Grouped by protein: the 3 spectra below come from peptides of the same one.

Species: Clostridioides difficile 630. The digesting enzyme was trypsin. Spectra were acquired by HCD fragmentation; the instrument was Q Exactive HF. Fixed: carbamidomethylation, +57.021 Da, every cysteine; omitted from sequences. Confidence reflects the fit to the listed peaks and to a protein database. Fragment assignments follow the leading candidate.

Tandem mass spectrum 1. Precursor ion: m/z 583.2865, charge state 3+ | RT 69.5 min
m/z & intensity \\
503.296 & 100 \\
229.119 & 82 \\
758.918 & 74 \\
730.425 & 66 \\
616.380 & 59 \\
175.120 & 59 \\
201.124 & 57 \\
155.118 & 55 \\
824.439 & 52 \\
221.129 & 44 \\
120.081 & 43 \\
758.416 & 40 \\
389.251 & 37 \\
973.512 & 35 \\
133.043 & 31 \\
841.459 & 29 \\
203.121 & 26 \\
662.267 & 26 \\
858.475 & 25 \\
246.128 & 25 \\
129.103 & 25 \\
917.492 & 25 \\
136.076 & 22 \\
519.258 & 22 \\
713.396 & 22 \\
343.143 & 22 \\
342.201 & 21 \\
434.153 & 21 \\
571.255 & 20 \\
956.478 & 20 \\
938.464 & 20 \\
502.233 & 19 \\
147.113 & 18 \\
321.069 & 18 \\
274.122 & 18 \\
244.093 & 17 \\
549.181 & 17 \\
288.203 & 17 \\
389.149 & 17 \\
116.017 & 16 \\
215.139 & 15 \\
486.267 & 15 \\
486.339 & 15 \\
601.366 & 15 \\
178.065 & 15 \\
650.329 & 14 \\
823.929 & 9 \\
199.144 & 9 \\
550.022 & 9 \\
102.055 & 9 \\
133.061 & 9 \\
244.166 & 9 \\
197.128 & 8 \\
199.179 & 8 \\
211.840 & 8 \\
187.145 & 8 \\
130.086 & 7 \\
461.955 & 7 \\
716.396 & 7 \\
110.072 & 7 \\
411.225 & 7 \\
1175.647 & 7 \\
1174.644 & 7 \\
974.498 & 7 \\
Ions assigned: 175.120 y1 +R, 288.203 y2 +L, 389.251 y3 +T, 503.296 y4 +N, 616.380 y5 +L, 730.425 y6 +N, 858.475 y7 +Q, 973.512 y8 +D, 229.119 b2 +VE, 342.201 b3 +L, 502.233 b4 +C, 662.267 b5 +C, 486.267 y4-NH3, 713.396 y6-NH3, 841.459 y7-NH3, 956.478 y8-NH3, 201.124 a2, 187.145 TL-CO internal, 197.128 TL-H2O internal, 215.139 TL internal, 244.093 DQ internal, 246.128 LC-CO internal, 274.122 LC internal, 321.069 CC internal, 389.149 CID internal, 434.153 LCC internal, 549.181 CCID internal, 102.055 E immonium, 133.043 C(cam) immonium
Assignment: VELCCIDQNLNTLR (99%)
Likely also present: VMGQRPLTFDDVVIR (3+), giving 486.339 y4, 601.366 y5, 716.396 y6, 1174.644 y10

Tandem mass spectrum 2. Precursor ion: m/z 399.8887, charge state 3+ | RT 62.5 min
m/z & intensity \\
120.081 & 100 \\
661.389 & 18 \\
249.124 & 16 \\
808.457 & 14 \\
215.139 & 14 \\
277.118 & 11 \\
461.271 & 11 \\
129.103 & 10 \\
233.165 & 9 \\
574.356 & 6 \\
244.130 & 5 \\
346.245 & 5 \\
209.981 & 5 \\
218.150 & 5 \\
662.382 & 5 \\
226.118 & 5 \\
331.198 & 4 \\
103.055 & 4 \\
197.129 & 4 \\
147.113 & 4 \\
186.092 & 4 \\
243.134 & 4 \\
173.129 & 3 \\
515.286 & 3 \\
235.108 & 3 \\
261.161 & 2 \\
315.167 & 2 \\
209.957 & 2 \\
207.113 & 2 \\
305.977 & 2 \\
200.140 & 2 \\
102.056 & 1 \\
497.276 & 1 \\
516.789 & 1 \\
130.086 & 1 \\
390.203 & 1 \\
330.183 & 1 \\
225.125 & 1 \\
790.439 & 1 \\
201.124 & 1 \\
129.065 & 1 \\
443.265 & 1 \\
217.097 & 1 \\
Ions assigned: 147.113 y1 +K, 218.150 y2 +A, 346.245 y3 +K, 461.271 y4 +D, 574.356 y5 +I, 661.389 y6 +S, 331.198 y6++, 808.457 y7 +F, 277.118 b2 +FE, 390.203 b3 +I, 129.103 y1-H2O, 130.086 y1-NH3, 200.140 y2-H2O, 201.124 y2-NH3, 443.265 y4-H2O, 790.439 y7-H2O, 516.789 y9-H2O++, 249.124 a2, 207.113 FS-CO internal, 215.139 EI-CO internal, 217.097 FS-H2O internal, 225.125 EI-H2O internal, 233.165 IF-CO internal, 235.108 FS internal, 243.134 EI internal, 244.130 DK internal, 261.161 IF internal, 315.167 DKA internal, 102.056 E immonium, 120.081 F immonium
Assignment: FEIFSIDKAK (99%)

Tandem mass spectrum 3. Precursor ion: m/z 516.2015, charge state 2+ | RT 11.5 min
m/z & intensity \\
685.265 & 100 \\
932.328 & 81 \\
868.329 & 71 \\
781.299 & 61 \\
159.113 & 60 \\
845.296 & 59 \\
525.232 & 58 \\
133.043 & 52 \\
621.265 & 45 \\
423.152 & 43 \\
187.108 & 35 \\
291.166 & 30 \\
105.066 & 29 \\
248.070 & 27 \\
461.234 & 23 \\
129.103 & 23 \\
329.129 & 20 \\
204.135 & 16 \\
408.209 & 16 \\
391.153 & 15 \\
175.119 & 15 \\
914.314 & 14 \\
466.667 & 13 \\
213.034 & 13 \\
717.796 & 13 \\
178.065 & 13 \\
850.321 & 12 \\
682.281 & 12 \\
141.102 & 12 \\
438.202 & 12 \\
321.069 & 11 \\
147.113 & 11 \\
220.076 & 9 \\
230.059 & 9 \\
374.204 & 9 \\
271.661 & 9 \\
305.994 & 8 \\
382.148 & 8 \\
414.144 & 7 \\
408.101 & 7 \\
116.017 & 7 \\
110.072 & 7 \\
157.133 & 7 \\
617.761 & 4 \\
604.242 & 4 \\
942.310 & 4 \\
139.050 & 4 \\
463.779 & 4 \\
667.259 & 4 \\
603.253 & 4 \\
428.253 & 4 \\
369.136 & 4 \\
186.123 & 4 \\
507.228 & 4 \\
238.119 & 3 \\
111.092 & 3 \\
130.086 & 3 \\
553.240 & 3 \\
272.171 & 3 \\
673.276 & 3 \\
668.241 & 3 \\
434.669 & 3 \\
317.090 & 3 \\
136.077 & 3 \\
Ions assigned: 147.113 y1 +K, 204.135 y2 +G, 291.166 y3 +S, 438.202 y4 +M[Oxidation], 525.232 y5 +S, 685.265 y6 +C, 845.296 y7 +C, 423.152 y7++, 932.328 y8 +S, 466.667 y8++, 187.108 b2 +VS, 129.103 y1-H2O, 130.086 y1-NH3, 186.123 y2-H2O, 374.204 y4-CH4SO, 461.234 y5-CH4SO, 507.228 y5-H2O, 621.265 y6-CH4SO, 667.259 y6-H2O, 668.241 y6-NH3, 781.299 y7-CH4SO, 391.153 y7-CH4SO++, 414.144 y7-H2O++, 868.329 y8-CH4SO, 914.314 y8-H2O, 434.669 y8-CH4SO++, 329.129 b3-H2O, 159.113 a2, 220.076 SC-CO internal, 230.059 SC-H2O internal, 248.070 SC internal, 321.069 CC internal, 408.101 SCC internal, 133.043 C(cam) immonium
Assignment: VSCCSM[Oxidation]SGK (99%)

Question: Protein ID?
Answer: Pyridoxamine 5'-phosphate oxidase family protein (CD630_02790, Q18D22).

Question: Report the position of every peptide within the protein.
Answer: VELCCIDQNLNTLR (59-72), FEIFSIDKAK (107-116), VSCCSMSGK (117-125).

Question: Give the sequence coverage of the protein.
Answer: 33 of its 131 residues (25%).